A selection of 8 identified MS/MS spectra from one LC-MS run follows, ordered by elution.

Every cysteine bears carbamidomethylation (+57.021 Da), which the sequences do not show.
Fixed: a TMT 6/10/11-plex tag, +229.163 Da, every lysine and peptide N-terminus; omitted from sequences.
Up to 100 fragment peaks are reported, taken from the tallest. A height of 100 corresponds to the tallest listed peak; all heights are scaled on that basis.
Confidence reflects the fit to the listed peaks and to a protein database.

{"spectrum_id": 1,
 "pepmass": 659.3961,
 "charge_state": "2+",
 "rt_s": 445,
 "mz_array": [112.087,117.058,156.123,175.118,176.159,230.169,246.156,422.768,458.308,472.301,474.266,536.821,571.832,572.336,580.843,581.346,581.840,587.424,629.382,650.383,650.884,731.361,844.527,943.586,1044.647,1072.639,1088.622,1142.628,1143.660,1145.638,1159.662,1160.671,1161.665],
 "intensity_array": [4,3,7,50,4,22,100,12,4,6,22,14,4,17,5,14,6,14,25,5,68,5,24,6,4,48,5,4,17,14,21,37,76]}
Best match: KQEVEAR, probability 98%
Calculated monoisotopic mass: 1316.7818 Da
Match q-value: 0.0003
Peaks accounted for: 175.12 = y1; 246.16 = y2; 474.27 = y4; 731.36 = y6; 587.42 = b1; 844.53 = b3; 943.59 = b4; 472.30 = b4(2+); 1072.64 = b5; 536.82 = b5(2+); 1143.66 = b6; 572.34 = b6(2+); 1044.65 = a5; 650.38 = prec-H2O(2+); 650.88 = prec-NH3(2+); 112.09 = imm(R-NH3); 230.17 = whole tag

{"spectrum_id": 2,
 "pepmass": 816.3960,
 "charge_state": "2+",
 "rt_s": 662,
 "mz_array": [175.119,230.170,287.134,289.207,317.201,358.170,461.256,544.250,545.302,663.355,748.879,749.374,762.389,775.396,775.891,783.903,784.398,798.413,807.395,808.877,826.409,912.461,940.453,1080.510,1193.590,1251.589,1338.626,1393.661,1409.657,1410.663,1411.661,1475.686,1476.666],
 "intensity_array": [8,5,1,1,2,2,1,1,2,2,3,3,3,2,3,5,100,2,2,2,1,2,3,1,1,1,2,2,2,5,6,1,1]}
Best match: SGSTTYNM[+15.9949]GLAER, probability 90%
Calculated monoisotopic mass: 1630.7824 Da
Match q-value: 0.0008
Peaks accounted for: 175.12 = y1; 545.30 = y5; 317.20 = b1; 461.26 = b3; 663.36 = b5; 826.41 = b6; 940.45 = b7; 287.13 = y2-NH3; 358.17 = y3-NH3; 1251.59 = y12-CH4SO; 1080.51 = b9-CH4SO; 1193.59 = b10-CH4SO; 289.21 = a1; 798.41 = a6; 912.46 = a7; 784.40 = prec-CH4SO(2+); 807.40 = prec-H2O(2+); 230.17 = whole tag

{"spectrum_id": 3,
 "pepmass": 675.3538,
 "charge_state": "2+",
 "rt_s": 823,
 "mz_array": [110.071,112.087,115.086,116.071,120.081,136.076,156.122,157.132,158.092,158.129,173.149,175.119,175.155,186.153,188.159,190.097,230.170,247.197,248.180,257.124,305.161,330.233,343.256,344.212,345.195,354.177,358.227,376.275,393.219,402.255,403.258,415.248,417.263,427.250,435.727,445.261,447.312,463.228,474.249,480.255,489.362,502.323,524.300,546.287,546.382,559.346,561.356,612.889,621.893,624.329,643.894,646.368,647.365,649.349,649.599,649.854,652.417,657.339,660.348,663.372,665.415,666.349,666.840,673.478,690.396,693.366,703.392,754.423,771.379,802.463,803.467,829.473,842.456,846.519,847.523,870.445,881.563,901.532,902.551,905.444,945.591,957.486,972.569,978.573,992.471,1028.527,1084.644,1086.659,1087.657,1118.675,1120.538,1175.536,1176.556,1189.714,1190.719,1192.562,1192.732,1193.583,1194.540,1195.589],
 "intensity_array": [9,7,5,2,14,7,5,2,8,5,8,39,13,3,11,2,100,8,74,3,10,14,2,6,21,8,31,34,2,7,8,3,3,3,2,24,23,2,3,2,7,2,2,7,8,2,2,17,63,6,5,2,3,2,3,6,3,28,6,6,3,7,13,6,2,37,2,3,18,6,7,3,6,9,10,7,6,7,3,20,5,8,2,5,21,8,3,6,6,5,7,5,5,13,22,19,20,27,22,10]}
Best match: QSPDNVSAFR, probability 99%
Calculated monoisotopic mass: 1348.6938 Da
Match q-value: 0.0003
Peaks accounted for: 175.12 = y1; 393.22 = y3; 480.26 = y4; 693.37 = y6; 905.44 = y8; 992.47 = y9; 358.23 = b1; 445.26 = b2; 657.34 = b4; 771.38 = b5; 870.45 = b6; 957.49 = b7; 1028.53 = b8; 158.09 = y1-NH3; 305.16 = y2-NH3; 463.23 = y4-NH3; 427.25 = b2-H2O; 524.30 = b3-H2O; 330.23 = a1; 417.26 = a2; 842.46 = a6; 666.35 = prec-H2O(2+); 666.84 = prec-NH3(2+); 112.09 = imm(R-NH3); 120.08 = imm(F); 230.17 = whole tag

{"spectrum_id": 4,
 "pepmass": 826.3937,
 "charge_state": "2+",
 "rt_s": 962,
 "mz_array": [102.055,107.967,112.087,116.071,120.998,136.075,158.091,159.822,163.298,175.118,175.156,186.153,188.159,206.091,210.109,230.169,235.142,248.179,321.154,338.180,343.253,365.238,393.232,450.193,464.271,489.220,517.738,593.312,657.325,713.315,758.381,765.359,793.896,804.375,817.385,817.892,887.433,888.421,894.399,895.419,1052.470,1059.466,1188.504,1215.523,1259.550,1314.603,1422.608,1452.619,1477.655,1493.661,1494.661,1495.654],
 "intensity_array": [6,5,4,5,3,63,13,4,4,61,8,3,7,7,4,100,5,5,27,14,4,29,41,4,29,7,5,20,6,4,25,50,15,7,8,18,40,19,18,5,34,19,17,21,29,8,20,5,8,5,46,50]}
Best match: YAEGDETGYVYR, probability 99%
Calculated monoisotopic mass: 1650.7729 Da
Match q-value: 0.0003
Peaks accounted for: 175.12 = y1; 338.18 = y2; 657.33 = y5; 758.38 = y6; 887.43 = y7; 1059.47 = y9; 1188.50 = y10; 1259.55 = y11; 393.23 = b1; 464.27 = b2; 593.31 = b3; 765.36 = b5; 894.40 = b6; 1052.47 = b8; 1215.52 = b9; 1314.60 = b10; 1477.66 = b11; 158.09 = y1-NH3; 321.15 = y2-NH3; 365.24 = a1; 817.39 = prec-H2O(2+); 102.06 = imm(E); 112.09 = imm(R-NH3); 136.08 = imm(Y); 230.17 = whole tag

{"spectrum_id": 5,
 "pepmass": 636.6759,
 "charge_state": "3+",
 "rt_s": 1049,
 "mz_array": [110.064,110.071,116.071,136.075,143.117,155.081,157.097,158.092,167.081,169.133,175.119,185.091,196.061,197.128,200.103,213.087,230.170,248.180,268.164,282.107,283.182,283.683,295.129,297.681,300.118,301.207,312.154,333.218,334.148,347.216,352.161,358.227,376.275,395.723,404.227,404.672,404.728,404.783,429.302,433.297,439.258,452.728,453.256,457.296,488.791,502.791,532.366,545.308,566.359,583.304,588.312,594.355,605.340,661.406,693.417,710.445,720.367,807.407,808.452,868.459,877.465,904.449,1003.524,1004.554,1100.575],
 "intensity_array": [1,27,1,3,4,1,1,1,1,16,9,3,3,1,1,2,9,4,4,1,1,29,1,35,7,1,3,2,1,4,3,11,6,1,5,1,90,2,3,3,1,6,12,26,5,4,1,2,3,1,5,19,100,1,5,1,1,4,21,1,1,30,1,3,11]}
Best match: QVHVDPVPSDPGLYR, probability 99%
Calculated monoisotopic mass: 1907.0104 Da
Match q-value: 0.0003
Peaks accounted for: 175.12 = y1; 605.34 = y5; 720.37 = y6; 807.41 = y7; 904.45 = y8; 452.73 = y8(2+); 1003.52 = y9; 1100.58 = y10; 358.23 = b1; 457.30 = b2; 594.36 = b3; 297.68 = b3(2+); 693.42 = b4; 347.22 = b4(2+); 808.45 = b5; 404.73 = b5(2+); 453.26 = b6(2+); 502.79 = b7(2+); 158.09 = y1-NH3; 588.31 = y5-NH3; 395.72 = b5-H2O(2+); 429.30 = a2; 566.36 = a3; 155.08 = int(PG); 157.10 = int(PS-CO); 167.08 = int(PS-H2O); 169.13 = int(PV-CO); 185.09 = int(PS); 197.13 = int(PV); 213.09 = int(DP); 268.16 = int(PGL); 282.11 = int(PSD-H2O); 300.12 = int(PSD); 312.15 = int(VDP); 352.16 = int(HVD); 110.07 = imm(H); 136.08 = imm(Y); 230.17 = whole tag

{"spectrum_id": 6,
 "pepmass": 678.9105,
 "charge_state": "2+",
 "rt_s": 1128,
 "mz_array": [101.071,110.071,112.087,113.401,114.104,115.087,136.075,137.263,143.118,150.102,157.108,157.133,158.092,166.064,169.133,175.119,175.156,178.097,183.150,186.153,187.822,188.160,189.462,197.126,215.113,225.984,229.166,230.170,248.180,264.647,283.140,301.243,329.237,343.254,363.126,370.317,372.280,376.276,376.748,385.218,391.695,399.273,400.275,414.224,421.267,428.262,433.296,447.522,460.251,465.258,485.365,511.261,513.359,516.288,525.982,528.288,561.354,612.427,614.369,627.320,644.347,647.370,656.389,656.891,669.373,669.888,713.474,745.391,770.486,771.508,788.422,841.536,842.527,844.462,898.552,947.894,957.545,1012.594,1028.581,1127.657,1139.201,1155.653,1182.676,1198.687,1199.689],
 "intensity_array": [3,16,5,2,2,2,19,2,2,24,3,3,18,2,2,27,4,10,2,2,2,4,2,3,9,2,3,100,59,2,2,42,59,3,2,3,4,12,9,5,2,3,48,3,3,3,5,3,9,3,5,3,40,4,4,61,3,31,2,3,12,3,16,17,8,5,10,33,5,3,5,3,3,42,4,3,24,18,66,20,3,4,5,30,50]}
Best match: VAIVTGAGGGLGR, probability 99%
Calculated monoisotopic mass: 1355.8088 Da
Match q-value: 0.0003
Peaks accounted for: 175.12 = y1; 516.29 = y6; 644.35 = y8; 745.39 = y9; 844.46 = y10; 957.55 = y11; 1028.58 = y12; 329.24 = b1; 400.28 = b2; 513.36 = b3; 612.43 = b4; 713.47 = b5; 841.54 = b7; 898.55 = b8; 1012.59 = b10; 157.11 = y1-H2O; 158.09 = y1-NH3; 215.11 = y2-NH3; 385.22 = y4-NH3; 627.32 = y8-NH3; 414.22 = y10-NH3(2+); 301.24 = a1; 372.28 = a2; 485.37 = a3; 112.09 = imm(R-NH3); 230.17 = whole tag

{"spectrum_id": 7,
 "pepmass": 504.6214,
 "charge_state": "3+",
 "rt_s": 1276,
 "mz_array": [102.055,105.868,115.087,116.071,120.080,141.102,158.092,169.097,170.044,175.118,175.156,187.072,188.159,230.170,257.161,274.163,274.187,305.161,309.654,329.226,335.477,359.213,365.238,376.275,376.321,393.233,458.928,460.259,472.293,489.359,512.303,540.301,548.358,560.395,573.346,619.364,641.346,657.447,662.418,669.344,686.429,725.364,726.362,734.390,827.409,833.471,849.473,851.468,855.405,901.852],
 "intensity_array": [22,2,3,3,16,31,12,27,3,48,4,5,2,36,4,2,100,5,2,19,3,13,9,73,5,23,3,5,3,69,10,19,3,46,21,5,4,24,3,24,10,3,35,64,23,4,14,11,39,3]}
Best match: YFEGEPAIK, probability 99%
Calculated monoisotopic mass: 1510.8437 Da
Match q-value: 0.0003
Peaks accounted for: 376.28 = y1; 489.36 = y2; 560.40 = y3; 657.45 = y4; 329.23 = y4(2+); 393.23 = b1; 540.30 = b2; 669.34 = b3; 726.36 = b4; 855.41 = b5; 365.24 = a1; 512.30 = a2; 641.35 = a3; 827.41 = a5; 141.10 = int(PA-CO); 169.10 = int(PA); 187.07 = int(EG); 102.06 = imm(E); 120.08 = imm(F); 230.17 = whole tag

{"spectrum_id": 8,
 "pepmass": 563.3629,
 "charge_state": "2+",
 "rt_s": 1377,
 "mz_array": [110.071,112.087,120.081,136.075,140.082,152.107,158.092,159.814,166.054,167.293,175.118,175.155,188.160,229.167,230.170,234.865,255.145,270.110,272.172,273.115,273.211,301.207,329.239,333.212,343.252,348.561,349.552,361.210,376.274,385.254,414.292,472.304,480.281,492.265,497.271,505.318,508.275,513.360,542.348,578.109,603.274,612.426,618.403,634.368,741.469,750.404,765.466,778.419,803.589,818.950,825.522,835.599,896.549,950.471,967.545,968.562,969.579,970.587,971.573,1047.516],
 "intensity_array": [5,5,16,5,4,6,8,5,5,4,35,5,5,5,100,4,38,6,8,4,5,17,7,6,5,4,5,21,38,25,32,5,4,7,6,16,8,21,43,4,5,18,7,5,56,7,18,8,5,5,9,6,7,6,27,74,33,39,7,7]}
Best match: ALVVELPR, probability 99%
Calculated monoisotopic mass: 1124.7120 Da
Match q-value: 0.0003
Peaks accounted for: 175.12 = y1; 272.17 = y2; 385.25 = y3; 825.52 = y7; 301.21 = b1; 414.29 = b2; 513.36 = b3; 612.43 = b4; 741.47 = b5; 158.09 = y1-NH3; 255.15 = y2-NH3; 497.27 = y4-NH3; 273.21 = a1; 112.09 = imm(R-NH3); 230.17 = whole tag

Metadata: Material from Qipengyuania flava was analysed. Sample details: strain: 21-3; genome: CP032228; material: cells; genotype: wild type; medium: 2216E marine broth in artificial seawater. Enzymatic digestion was performed using trypsin. MS/MS on Q Exactive Plus, fragmentation by HCD.